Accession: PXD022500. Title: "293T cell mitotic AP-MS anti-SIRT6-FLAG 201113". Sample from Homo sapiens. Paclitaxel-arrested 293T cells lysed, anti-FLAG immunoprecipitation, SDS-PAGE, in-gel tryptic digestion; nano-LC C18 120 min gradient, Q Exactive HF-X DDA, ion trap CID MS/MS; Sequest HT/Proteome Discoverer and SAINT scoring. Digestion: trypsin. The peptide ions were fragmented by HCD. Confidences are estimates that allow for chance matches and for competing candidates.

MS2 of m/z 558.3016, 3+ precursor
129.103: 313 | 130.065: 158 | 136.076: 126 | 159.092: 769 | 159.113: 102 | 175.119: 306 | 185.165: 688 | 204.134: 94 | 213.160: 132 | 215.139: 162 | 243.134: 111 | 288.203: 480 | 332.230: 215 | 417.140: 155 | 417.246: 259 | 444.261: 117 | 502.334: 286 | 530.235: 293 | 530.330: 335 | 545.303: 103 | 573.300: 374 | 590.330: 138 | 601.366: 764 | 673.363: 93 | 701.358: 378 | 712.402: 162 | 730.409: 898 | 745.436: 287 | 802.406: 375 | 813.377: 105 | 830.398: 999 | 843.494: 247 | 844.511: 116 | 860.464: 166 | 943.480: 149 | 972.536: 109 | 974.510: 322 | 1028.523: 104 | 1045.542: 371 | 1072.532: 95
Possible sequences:
1. SRLSEQELEALELR | 99%
Precursor mass error: +2.3 ppm | Backbone bonds with an ion: 10 of 13 | From protein: RNA-binding protein 5 (RBM5, P52756) | Residues: 682-695 | Organism: Homo sapiens | Observed mass: 1671.883 Da | Stretches of unproven order: S1-S4
Assignments: 830.398 -> b7 | 730.409 -> y6 | 601.366 -> y5 | 288.203 -> y2 | 701.358 -> b6 | 802.406 -> a7 | 573.300 -> b5 | 530.330 -> y4 | 175.119 -> y1 | 417.246 -> y3 | 843.494 -> y7 | 712.402 -> y6-H2O | 215.139 -> internal EL-CO | 943.480 -> b8 | 444.261 -> b4 | 243.134 -> internal EL | 972.536 -> y8 | 813.377 -> b7-NH3 | 545.303 -> a5 | 1072.532 -> b9 | 673.363 -> a6